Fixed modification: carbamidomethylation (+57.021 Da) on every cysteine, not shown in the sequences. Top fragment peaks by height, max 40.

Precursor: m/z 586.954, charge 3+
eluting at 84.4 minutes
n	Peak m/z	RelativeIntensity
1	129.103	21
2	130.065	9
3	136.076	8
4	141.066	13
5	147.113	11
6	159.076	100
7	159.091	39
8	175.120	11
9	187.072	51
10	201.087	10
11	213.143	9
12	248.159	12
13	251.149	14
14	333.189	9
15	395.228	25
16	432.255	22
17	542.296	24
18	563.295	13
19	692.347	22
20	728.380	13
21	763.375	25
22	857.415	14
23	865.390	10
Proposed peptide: LHWDETTLAEMVSAR (confidence 0.99)
Chemical formula: C76H119N21O25S
Explained intensity: 34%
Bond coverage: 7 of 14
Observed mass: 1757.840 Da
Ion assignments:
y1: 175.12
y3: 333.19
y4: 432.26
y5: 563.30
y6: 692.35
y7: 763.38
b2: 251.15
b7-H2O: 865.39
Imm-W: 159.09

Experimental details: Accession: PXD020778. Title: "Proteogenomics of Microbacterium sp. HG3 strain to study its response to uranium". Organism: Microbacterium sp. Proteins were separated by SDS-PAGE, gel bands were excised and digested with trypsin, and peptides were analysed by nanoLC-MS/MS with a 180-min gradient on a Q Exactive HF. Sample conditions: strain: HG3. Proteolysis: trypsin. Spectrometer: Q Exactive HF.